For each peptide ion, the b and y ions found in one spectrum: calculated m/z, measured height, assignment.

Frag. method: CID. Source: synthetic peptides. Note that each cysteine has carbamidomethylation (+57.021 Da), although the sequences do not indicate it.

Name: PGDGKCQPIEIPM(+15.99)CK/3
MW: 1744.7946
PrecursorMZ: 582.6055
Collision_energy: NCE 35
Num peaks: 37
228.116 1 b5++
270.108 7 b3
276.119 6 y4++
307.143 4 y2
308.131 2 b6++
327.130 5 b4
332.661 4 y5++
372.161 6 b7++
397.183 3 y6++
420.687 17 b8++
454.179 17 y3
455.225 19 b5
477.229 45 b9++
502.251 45 y8++
541.750 39 b10++
551.232 100 y4
566.280 15 y9++
598.292 20 b11++
615.255 3 b6
646.296 6 y10++
664.316 37 y5
710.343 4 y11++
720.336 3 b13++
738.854 17 y12++
743.314 39 b7
793.358 98 y6
796.367 29 y13++
800.352 5 b14++
824.878 61 y14++
840.367 1 b8
906.442 10 y7
953.451 4 b9
1003.495 16 y8
1082.494 3 b10
1131.554 1 y9
1195.578 3 b11
1291.584 1 y10

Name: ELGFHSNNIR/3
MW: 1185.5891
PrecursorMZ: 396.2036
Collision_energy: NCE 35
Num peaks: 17
144.605 1 y2++
175.119 2 y1
201.627 1 y3++
243.134 1 b2
258.648 1 y4++
288.203 5 y2
302.164 4 y5++
336.161 1 b6++
370.694 25 y6++
402.246 8 y3
444.228 16 y7++
450.204 1 b8++
472.738 100 y8++
516.289 2 y4
529.281 1 y9++
603.321 1 y5
671.315 1 b6

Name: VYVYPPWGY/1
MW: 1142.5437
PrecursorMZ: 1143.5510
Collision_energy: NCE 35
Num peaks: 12
362.207 1 b3
425.182 1 y3
522.235 5 y4
525.271 1 b4
619.287 100 y5
622.324 2 b5
719.376 1 b6
782.351 29 y6
881.419 1 y7
905.456 18 b7
962.477 19 b8
1044.483 1 y8

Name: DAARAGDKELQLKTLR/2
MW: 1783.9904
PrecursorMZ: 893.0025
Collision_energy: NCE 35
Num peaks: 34
258.108 1 b3
288.203 1 y2
389.251 2 y3
393.199 1 b8++
414.210 6 b4
485.247 2 b5
514.262 1 b10++
517.346 2 y4
542.268 25 b6
564.859 1 y9++
578.291 1 b11++
622.372 1 y10++
630.430 3 y5
634.833 1 b12++
650.883 1 y11++
657.295 100 b7
698.881 1 b13++
749.405 2 b14++
758.488 3 y6
785.390 5 b8
871.572 25 y7
914.433 4 b9
1000.615 4 y8
1027.517 1 b10
1128.710 67 y9
1155.575 1 b11
1243.737 1 y10
1268.659 1 b12
1300.758 2 y11
1371.795 3 y12
1396.754 1 b13
1497.802 1 b14
1598.934 1 y14
1610.886 1 b15

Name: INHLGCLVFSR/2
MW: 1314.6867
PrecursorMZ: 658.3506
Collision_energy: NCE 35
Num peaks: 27
228.134 1 b2
262.151 4 y2
311.190 1 y5++
348.168 5 b6++
365.193 21 b3
391.205 1 y6++
409.219 12 y3
454.245 1 b8++
476.258 1 y8++
478.277 15 b4
508.288 6 y4
527.779 2 b9++
535.299 7 b5
544.787 100 y9++
571.295 2 b10++
601.809 10 y10++
621.372 5 y5
695.329 3 b6
781.403 8 y6
808.413 3 b7
838.424 76 y7
907.482 12 b8
951.508 32 y8
1054.550 5 b9
1088.567 7 y9
1141.582 3 b10
1202.610 1 y10

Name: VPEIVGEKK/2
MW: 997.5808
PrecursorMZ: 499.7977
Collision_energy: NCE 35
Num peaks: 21
147.113 1 y1
197.128 3 b2
231.140 1 y4++
275.208 9 y2
280.674 1 y5++
326.171 3 b3
337.216 1 y6++
401.737 4 y7++
404.250 1 y3
426.745 1 b8++
439.255 6 b4
450.263 100 y8++
461.272 8 y4
538.324 4 b5
560.340 8 y5
595.345 1 b6
673.424 8 y6
724.388 11 b7
802.467 12 y7
852.483 6 b8
899.520 6 y8

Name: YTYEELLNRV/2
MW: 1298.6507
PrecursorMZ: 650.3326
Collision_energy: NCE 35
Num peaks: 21
265.118 6 b2
274.187 3 y2
307.703 1 y5++
372.224 1 y6++
388.230 19 y3
428.182 1 b3
436.745 1 y7++
501.314 20 y4
518.277 9 y8++
557.224 4 b4
591.793 100 b9++
614.398 11 y5
686.267 4 b5
743.441 12 y6
799.351 8 b6
872.484 9 y7
912.435 8 b7
1026.478 2 b8
1035.547 16 y8
1136.595 1 y9
1182.579 1 b9